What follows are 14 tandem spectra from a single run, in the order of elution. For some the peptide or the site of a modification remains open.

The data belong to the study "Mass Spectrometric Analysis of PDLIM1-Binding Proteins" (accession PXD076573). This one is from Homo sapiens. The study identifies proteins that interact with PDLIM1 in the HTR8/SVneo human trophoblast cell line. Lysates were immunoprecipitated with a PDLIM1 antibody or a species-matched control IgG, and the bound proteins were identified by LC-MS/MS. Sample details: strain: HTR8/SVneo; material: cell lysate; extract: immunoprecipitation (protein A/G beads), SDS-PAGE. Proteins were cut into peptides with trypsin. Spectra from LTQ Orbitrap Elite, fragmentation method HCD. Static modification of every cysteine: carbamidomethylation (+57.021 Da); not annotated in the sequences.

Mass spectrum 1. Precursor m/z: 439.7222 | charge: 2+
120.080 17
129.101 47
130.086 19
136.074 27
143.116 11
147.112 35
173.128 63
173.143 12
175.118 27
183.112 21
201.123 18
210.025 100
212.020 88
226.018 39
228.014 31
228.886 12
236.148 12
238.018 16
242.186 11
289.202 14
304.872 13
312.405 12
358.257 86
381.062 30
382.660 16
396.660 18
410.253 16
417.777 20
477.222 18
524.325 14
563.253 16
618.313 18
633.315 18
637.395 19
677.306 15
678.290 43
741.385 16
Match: not identified

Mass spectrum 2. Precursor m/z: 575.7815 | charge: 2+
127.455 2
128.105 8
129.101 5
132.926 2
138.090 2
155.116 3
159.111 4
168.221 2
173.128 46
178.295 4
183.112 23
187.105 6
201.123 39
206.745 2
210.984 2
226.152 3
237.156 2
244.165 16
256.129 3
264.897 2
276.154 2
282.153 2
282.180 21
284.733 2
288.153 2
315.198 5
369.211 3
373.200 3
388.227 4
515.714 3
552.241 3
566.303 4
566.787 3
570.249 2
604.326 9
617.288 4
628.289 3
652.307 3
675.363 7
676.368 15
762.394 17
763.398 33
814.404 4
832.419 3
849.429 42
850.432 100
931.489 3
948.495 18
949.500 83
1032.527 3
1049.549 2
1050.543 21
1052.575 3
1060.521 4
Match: no peptide assigned

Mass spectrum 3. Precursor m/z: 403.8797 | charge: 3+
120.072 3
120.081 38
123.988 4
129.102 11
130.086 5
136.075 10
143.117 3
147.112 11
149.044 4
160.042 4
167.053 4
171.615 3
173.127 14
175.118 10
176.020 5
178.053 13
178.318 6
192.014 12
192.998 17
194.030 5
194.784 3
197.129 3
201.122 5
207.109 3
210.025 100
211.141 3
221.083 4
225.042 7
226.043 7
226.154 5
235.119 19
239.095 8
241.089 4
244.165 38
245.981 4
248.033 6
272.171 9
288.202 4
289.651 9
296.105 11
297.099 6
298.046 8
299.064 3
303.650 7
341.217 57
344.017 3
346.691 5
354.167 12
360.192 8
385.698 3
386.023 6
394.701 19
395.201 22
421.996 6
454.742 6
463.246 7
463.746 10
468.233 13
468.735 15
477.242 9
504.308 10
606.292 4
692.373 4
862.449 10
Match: none found

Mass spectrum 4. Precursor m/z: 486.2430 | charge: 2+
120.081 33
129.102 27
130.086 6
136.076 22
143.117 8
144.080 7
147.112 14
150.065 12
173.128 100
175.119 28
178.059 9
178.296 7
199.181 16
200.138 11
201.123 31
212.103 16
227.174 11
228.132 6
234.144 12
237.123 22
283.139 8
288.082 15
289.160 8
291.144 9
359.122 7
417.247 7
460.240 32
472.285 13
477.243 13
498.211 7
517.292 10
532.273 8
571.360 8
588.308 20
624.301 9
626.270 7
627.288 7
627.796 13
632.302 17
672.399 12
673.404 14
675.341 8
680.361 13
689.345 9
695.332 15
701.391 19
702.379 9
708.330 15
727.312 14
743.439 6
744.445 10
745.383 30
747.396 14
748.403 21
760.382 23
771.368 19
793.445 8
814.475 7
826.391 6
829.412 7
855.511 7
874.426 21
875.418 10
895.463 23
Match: SLFEQYGK - 70% / other - 30%
Fragment annotation: 120.08 = imm F; 129.10 = y1-H2O; 130.09 = y1-NH3; 136.08 = imm Y; 147.11 = y1; 173.13 = a2; 201.12 = b2; 477.24 = y4-H2O; 624.30 = y5; 771.37 = y6

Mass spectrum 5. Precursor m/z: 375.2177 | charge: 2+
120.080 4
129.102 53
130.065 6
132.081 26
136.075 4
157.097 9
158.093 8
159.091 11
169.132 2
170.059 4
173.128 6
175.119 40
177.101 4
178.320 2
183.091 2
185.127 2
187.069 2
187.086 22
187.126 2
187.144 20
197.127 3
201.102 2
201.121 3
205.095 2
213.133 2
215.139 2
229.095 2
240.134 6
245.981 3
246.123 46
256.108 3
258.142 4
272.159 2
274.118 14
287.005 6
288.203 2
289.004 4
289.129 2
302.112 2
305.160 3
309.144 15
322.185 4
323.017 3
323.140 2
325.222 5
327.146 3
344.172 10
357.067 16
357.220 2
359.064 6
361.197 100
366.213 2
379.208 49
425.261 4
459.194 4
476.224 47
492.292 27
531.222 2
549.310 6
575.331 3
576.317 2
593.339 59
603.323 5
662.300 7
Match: GVTLGFR - 75% / other - 25%
Fragment annotation: 120.08 = imm F; 129.10 = a2; 157.10 = b2; 158.09 = y1-NH3; 175.12 = y1; 240.13 = b3-H2O; 258.14 = b3; 272.16 = int TLG; 305.16 = y2-NH3; 322.19 = y2; 361.20 = y3-H2O; 366.21 = precursor-H2O++; 379.21 = y3; 492.29 = y4; 575.33 = y5-H2O; 576.32 = y5-NH3; 593.34 = y5

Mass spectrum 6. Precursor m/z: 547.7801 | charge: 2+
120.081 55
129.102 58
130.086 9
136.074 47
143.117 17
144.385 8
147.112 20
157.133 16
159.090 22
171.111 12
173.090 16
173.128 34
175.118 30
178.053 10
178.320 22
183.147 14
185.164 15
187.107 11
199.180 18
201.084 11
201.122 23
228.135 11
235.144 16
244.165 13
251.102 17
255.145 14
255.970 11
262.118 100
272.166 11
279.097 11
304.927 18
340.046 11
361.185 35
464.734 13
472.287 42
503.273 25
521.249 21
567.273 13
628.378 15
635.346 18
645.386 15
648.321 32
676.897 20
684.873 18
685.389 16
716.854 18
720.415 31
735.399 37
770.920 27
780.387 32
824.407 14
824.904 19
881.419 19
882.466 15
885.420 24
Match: unidentified

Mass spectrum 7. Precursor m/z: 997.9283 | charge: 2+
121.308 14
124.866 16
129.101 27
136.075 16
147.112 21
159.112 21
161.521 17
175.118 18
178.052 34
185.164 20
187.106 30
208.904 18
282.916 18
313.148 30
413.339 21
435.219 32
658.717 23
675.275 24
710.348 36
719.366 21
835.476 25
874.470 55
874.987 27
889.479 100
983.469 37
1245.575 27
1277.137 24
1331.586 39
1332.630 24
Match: SVTDCTSNFCLFQSNSK - 90%
Theoretical neutral mass: 1993.8510 Da
Precursor error: -4.5 ppm
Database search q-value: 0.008
Organism: Bos taurus
Residues whose order the peaks leave open: S1-V2, T3-T6, S7-F9, C10-L11, F12-Q13, S14-S16
Fragment annotation: 129.10 = y1-H2O; 147.11 = y1; 159.11 = a2; 187.11 = b2; 435.22 = y4; 710.35 = y6; 983.47 = y8; 1331.59 = y11

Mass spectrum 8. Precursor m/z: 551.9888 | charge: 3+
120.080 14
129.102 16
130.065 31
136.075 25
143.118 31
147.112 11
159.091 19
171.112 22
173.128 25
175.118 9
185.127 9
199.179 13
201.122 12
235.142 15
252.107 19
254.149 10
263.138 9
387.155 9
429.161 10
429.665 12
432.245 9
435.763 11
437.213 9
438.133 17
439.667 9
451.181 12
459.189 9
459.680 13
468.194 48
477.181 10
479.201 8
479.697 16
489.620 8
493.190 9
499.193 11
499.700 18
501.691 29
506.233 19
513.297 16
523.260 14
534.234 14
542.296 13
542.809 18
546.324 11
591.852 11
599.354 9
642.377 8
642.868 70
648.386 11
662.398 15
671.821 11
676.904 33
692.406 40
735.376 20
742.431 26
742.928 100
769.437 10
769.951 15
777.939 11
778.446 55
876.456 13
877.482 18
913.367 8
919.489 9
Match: unknown

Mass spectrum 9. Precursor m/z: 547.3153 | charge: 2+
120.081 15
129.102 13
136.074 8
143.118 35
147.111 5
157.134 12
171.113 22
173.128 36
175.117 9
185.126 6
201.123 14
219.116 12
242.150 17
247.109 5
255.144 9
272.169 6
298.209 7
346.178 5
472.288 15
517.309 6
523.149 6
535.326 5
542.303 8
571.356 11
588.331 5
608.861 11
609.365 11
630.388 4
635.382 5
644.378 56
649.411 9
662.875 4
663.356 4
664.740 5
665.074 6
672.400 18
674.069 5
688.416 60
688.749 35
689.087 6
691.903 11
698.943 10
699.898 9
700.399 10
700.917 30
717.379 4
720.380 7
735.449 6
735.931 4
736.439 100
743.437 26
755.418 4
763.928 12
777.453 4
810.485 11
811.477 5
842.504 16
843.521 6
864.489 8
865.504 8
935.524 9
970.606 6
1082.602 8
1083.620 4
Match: unknown

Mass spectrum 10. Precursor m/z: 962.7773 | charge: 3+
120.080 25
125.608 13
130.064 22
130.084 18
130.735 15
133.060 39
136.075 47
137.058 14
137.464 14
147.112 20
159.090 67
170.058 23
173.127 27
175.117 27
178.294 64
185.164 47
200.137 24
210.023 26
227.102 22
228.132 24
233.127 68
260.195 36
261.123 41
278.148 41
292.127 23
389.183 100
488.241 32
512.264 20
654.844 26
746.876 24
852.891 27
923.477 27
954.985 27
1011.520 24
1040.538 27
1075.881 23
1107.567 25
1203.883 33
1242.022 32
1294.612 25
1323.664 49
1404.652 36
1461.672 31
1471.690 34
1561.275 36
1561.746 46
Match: unidentified

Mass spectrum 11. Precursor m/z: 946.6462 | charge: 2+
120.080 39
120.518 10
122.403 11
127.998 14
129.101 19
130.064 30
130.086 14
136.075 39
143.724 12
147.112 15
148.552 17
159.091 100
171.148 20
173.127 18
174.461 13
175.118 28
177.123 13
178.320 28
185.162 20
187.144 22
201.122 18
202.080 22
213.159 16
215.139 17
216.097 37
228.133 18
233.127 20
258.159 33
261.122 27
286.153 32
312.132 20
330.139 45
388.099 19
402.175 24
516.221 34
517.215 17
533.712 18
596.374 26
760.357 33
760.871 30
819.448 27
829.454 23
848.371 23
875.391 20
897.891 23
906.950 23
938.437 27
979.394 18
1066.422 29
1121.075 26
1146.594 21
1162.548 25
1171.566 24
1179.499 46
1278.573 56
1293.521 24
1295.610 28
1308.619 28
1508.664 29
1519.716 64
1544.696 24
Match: no confident match

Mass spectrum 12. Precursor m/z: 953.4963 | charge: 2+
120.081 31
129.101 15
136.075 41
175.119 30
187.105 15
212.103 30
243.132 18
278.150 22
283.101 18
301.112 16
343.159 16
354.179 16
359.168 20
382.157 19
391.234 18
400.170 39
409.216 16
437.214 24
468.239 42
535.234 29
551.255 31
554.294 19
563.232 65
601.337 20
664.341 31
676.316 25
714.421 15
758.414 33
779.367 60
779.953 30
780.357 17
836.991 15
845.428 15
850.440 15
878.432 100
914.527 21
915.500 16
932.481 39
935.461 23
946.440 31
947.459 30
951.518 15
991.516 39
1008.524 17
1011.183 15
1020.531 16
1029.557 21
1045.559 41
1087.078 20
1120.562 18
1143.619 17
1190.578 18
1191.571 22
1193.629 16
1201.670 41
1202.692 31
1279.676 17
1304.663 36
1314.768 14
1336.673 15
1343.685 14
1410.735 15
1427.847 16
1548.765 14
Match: no peptide assigned

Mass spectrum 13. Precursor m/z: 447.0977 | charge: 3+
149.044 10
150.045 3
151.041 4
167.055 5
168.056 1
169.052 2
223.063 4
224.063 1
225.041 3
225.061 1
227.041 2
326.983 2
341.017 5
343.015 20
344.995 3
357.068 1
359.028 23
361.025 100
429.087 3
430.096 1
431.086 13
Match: unknown

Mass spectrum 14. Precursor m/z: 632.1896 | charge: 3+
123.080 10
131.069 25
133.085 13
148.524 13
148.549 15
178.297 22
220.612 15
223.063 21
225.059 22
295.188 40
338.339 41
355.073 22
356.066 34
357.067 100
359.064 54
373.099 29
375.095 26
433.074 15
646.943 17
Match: no reliable match